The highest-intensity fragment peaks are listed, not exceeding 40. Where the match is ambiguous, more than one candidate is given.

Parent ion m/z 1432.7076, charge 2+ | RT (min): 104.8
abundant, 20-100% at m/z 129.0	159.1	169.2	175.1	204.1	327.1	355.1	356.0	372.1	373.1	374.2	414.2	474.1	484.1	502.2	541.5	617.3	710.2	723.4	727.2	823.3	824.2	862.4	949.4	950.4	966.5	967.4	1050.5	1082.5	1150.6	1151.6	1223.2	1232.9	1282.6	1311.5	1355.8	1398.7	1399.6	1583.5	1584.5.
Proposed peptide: ANWLNQLQSLLGQSSSSTSSSADQGLGK, 0.90
PTMs: none
Formula: C119H194N36O46
Intensity explained: 56%
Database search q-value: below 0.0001
Observed mass: 2863.401 Da
Residues the ladder does not order: A1-W3, L4-Q6, L7-L11, G12-Q13, S20-A22, G25-L26, G27-K28
Annotation: 204.1 = y2, 374.2 = y4, 502.2 = y5, 617.3 = y6, 862.4 = y9, 949.4 = y10, 1050.5 = y11, 1311.5 = y14, 1398.7 = y15, 1583.5 = y17, 372.1 = b3, 727.2 = b6, 129.0 = y1-H2O, 355.1 = b3-NH3, 710.2 = b6-NH3, 1150.6 = b10-H2O, 159.1 = imm. W, 950.4 = y10 isotope, 1399.6 = y15 isotope, 1584.5 = y17 isotope

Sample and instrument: Digestion was done with trypsin. MS instrument: Orbitrap Fusion | fragmentation: HCD. The fragment scans are low resolution (about ±0.5 m/z).